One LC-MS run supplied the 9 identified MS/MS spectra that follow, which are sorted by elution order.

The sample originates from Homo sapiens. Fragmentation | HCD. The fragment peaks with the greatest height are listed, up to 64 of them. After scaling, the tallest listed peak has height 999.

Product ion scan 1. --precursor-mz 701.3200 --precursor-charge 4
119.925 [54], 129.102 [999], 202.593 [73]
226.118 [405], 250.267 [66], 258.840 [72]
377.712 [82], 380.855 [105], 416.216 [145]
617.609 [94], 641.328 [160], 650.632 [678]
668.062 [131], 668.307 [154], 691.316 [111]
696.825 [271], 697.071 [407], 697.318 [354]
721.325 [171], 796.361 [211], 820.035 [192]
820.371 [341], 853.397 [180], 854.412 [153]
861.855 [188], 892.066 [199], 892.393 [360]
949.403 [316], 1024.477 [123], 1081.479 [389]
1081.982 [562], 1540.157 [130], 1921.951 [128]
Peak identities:
ion	m/z
y16^3+	650.632
y18^2+ iso1	1081.982
p-NH3^4+	697.071
internal PQ	226.118
y18^2+	1081.479
y23^3+ iso1	892.393
p-NH3^4+ iso1	697.318
y7	820.371
y8	949.403
p-H2O^4+	696.825
y20^3+	796.361
y23^3+	892.066
y21^3+	820.035
y14^2+	861.855
b8	853.397
y18^3+	721.325
b6	641.328
y11^2+	668.307
b4	416.216
y6	691.316
y15^3+	617.609
Proposed peptide: KTDAPQPDVKEEEEEKEEEKDKGD
Certainty: 0.90
Modified residues: none | Monoisotopic mass: 2801.2727 Da | Cleavages seen: 11 of 23 | Observed mass: 2801.251 Da

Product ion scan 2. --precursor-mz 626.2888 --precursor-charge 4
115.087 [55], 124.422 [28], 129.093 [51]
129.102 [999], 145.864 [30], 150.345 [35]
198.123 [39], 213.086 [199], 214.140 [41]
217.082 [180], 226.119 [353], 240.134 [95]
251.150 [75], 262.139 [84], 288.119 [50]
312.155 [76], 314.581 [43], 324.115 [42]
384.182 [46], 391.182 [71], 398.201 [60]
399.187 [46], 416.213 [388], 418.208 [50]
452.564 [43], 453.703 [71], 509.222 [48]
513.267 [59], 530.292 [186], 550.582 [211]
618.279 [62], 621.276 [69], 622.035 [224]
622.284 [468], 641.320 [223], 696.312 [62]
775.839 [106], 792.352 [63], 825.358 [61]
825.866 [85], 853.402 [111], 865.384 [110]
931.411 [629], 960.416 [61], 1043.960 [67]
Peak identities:
ion	m/z
y15^2+	931.411
p-NH3^4+ iso1	622.284
b4	416.213
internal PQ	226.119
p-NH3^4+	622.035
b6	641.320
y13^3+	550.582
internal PD	213.086
internal TD	217.082
b8	853.402
y12^2+	775.839
y2	262.139
b6-H2O^2+	312.155
y7^2+	453.703
y3	391.182
y15^3+	621.276
y17^2+	1043.960
y17^3+	696.312
b4-H2O	398.201
b5	513.267
internal TDA	288.119
y8-H2O^2+	509.222
b4-NH3	399.187
internal PQ-CO	198.123
Proposed peptide: KTDAPQPDVKEEEEEKEEEKD
Certainty: 0.90
Modified residues: none | Monoisotopic mass: 2501.1293 Da | Cleavages seen: 8 of 20 | Observed mass: 2501.126 Da

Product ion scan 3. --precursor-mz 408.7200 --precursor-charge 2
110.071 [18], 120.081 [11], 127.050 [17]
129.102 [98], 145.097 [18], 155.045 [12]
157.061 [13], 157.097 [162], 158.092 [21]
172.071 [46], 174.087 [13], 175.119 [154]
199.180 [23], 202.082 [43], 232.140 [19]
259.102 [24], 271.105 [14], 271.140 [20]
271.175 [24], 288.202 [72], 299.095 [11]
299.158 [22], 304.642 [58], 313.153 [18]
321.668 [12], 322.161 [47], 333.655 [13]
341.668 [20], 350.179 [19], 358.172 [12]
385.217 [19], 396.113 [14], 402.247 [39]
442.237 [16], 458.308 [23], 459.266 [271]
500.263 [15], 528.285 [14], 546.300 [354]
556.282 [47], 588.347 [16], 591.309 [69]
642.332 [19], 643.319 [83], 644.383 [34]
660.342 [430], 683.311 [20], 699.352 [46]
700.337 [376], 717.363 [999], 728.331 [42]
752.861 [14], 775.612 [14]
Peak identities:
ion	m/z
y7	717.363
y6	660.342
y7-NH3	700.337
y5	546.300
y4	459.266
b2	157.097
y1	175.119
a2	129.102
y6-NH3	643.319
y2	288.202
y6-NH3^2+	322.161
internal GN	172.071
y7-H2O	699.352
internal NS	202.082
y3	402.247
y2-NH3	271.175
internal GNS	259.102
y1-NH3	158.092
b3	271.140
y3-NH3	385.217
y7-H2O^2+	350.179
y4-NH3	442.237
y5-H2O	528.285
internal NS-CO	174.087
b4	358.172
y6-H2O^2+	321.668
Proposed peptide: VGNSGNLR
Certainty: 0.99
Modified residues: none | Monoisotopic mass: 815.4250 Da | Cleavages seen: 7 of 7 | Observed mass: 815.425 Da

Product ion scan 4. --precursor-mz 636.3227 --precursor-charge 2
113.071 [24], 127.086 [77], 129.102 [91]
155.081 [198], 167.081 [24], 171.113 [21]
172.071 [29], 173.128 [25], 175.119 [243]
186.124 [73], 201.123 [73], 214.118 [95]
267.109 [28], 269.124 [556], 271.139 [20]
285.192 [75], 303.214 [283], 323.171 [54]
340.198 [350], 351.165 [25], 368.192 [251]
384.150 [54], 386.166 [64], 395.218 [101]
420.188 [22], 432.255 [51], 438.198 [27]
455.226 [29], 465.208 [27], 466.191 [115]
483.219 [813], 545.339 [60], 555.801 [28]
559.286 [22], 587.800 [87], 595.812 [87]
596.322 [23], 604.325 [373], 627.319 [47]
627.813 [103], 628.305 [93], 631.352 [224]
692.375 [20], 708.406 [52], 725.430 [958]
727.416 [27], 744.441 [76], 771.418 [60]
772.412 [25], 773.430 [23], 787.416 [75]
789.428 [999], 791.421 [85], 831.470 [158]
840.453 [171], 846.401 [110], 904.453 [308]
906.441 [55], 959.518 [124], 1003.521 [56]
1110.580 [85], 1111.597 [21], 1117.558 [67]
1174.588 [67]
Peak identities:
ion	m/z
y6	789.428
y6-CH4SO	725.430
b5	483.219
b3	269.124
p-CH4SO^2+	604.325
a4	340.198
y7	904.453
y2	303.214
b4	368.192
y1	175.119
b2	155.081
y7-CH4SO	840.453
b5-NH3	466.191
p-NH3^2+	627.813
y6^2+	395.218
internal NV	214.118
y10^2+	587.800
a2	127.086
internal NV-CO	186.124
y9	1117.558
y10	1174.588
internal GNVD	386.166
y4	545.339
y6-H2O	771.418
y8	1003.521
y3	432.255
p-H2O^2+	627.319
a5	455.226
internal GN	172.071
y10-CH4SO^2+	555.801
b5-H2O	465.208
b4-NH3	351.165
y9^2+	559.286
internal GNV	271.139
y5	692.375
Proposed peptide: PGNVDPM(ox)LEKR
Certainty: 0.99
Modified residues: oxidation on M7 | Monoisotopic mass: 1270.6340 Da | Cleavages seen: 10 of 10 | Observed mass: 1270.631 Da

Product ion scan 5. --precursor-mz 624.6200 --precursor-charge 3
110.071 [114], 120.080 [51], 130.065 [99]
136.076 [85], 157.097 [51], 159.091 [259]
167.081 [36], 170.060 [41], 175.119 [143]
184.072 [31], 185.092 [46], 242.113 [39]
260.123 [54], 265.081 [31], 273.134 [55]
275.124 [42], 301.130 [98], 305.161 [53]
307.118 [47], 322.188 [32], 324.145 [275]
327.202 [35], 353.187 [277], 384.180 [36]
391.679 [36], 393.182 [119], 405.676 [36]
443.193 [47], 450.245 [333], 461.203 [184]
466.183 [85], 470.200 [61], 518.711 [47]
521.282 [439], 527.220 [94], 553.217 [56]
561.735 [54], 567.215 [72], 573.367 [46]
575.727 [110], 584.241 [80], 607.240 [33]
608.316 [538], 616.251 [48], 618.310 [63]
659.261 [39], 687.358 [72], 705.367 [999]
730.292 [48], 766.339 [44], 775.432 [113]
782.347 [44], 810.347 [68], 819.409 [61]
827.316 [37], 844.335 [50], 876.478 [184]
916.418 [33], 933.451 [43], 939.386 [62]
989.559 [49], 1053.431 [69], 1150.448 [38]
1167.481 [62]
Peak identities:
ion	m/z
y7	705.367
y6	608.316
y5	521.282
y4	450.245
y7^2+	353.187
b2	324.145
imm(W)	159.091
b3	461.203
y1	175.119
imm(H)	110.071
b8-NH3^2+	575.727
internal HY	301.130
b7^2+	527.220
imm(Y)	136.076
b8^2+	584.241
y7-H2O	687.358
b7	1053.431
b5	810.347
b6	939.386
b8	1167.481
b6^2+	470.200
y8	819.409
internal HY-CO	273.134
y2-NH3	305.161
imm(F)	120.080
internal PS-CO	157.097
internal HYWE	616.251
b3-H2O	443.193
b7-NH3^2+	518.711
internal PS	185.092
a5	782.347
y13-NH3^2+	766.339
y9	933.451
internal HH	275.124
b8-NH3	1150.448
internal PS-H2O	167.081
b5^2+	405.676
y9-NH3	916.418
y2	322.188
Proposed peptide: WHHYWENNPSAGAFR
Certainty: 0.99
Modified residues: none | Monoisotopic mass: 1870.8288 Da | Cleavages seen: 11 of 14 | Observed mass: 1870.838 Da

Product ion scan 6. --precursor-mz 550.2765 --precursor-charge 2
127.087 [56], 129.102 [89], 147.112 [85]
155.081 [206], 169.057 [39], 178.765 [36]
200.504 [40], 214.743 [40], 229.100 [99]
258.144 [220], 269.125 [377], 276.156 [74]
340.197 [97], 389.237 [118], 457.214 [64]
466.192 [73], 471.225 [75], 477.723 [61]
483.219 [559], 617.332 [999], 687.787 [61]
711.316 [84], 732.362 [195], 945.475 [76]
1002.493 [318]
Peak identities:
ion	m/z
y5	617.332
b5	483.219
b3	269.125
y9	1002.493
y2-H2O	258.144
b2	155.081
y6	732.362
y3	389.237
internal PM	229.100
y1-H2O	129.102
y1	147.112
b7	711.316
y8	945.475
internal PMLE	471.225
y2	276.156
b5-NH3	466.192
internal DPML	457.214
a2	127.087
Proposed peptide: PGNVDPMLEK
Certainty: 0.99
Modified residues: none | Monoisotopic mass: 1098.5379 Da | Cleavages seen: 8 of 9 | Observed mass: 1098.538 Da

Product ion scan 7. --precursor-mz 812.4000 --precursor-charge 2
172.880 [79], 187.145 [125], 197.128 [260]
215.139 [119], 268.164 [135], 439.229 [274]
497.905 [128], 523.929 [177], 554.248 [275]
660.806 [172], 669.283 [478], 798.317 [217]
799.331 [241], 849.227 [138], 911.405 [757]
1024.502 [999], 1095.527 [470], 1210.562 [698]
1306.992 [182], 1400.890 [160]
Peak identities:
ion	m/z
y8	1024.502
y7	911.405
y10	1210.562
y5	669.283
y9	1095.527
y4	554.248
y3	439.229
b2-H2O	197.128
y6	798.317
y11-H2O^2+	660.806
b3-H2O	268.164
a2	187.145
b2	215.139
Proposed peptide: LTAQN(deam)ALLEDDTYR
Certainty: 0.98
Modified residues: deamidation on N5 | Monoisotopic mass: 1622.7788 Da | Cleavages seen: 9 of 13 | Observed mass: 1622.785 Da

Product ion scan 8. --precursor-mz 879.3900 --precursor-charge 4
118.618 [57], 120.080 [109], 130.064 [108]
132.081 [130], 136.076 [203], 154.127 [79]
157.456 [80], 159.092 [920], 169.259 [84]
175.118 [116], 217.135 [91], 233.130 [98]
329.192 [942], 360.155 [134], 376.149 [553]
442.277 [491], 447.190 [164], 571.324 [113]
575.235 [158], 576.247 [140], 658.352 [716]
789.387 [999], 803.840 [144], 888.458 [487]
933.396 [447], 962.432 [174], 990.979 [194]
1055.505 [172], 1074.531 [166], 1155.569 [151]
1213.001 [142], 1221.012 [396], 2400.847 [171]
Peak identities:
ion	m/z
y7	789.387
y3	329.192
imm(W)	159.092
y6	658.352
internal PYD	376.149
y4	442.277
y8	888.458
b22^2+	1221.012
imm(Y)	136.076
b9	962.432
y9	1074.531
internal VMSE	447.190
b15^2+	803.840
b3	360.155
y1	175.118
y5	571.324
imm(F)	120.080
a2	217.135
Proposed peptide: PFDAQ(deam)PHPAPPDDGYMEPYDAQWVMSELPGR
Certainty: 0.90
Modified residues: deamidation on Q5 | Monoisotopic mass: 3513.5282 Da | Cleavages seen: 11 of 30 | Observed mass: 3513.531 Da

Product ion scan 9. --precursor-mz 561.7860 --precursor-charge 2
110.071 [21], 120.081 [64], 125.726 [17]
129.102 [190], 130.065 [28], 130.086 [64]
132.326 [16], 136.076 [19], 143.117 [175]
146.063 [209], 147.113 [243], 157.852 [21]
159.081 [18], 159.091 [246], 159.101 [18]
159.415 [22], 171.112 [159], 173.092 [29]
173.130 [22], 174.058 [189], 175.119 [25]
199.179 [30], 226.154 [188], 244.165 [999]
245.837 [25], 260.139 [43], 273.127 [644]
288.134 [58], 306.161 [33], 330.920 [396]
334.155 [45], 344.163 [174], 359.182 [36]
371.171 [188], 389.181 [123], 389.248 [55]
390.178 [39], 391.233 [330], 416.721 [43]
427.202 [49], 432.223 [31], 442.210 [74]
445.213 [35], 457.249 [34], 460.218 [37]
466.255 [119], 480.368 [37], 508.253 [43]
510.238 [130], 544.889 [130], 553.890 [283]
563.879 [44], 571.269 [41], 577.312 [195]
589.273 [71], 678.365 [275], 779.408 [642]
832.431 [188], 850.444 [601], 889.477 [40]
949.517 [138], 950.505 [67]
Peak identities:
ion	m/z
y2	244.165
b2	273.127
y6	779.408
y7	850.444
y3	391.233
y5	678.365
imm(W)	159.091
y1	147.113
a1	146.063
y4	577.312
y1-H2O	129.102
b1	174.058
y2-H2O	226.154
y7-H2O	832.431
internal TTW-H2O	371.171
internal VA-CO	143.117
b3	344.163
internal VA	171.112
y8	949.517
internal TTW	389.181
y8-H2O^2+	466.255
imm(F)	120.081
y1-NH3	130.086
internal TW	288.134
b4-H2O	427.202
internal WF	334.155
y7-H2O^2+	416.721
internal TW-CO	260.139
internal ATTW	460.218
b4	445.213
internal WF-CO	306.161
internal AT	173.092
Proposed peptide: (ac)-MVATTWFPK
Certainty: 0.99
Modified residues: acetylation on the N-terminus | Monoisotopic mass: 1121.5580 Da | Cleavages seen: 8 of 8 | Observed mass: 1121.557 Da